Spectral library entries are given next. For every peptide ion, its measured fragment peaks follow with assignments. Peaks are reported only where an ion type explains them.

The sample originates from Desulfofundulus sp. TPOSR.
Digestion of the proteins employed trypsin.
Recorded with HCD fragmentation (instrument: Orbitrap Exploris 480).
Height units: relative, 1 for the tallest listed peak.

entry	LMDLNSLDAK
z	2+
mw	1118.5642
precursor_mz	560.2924
875.455 | 1.000 y8
217.138 | 0.413 a2
1006.489 | 0.205 y9
647.338 | 0.179 y6
129.103 | 0.142 y1-H2O
760.419 | 0.135 y7
429.235 | 0.109 y4-NH3
360.161 | 0.104 b3
218.149 | 0.100 y2
245.133 | 0.094 b2
533.297 | 0.081 y5
333.179 | 0.070 y3
201.125 | 0.063 y2-NH3
147.114 | 0.060 y1
Estimated confidence: confident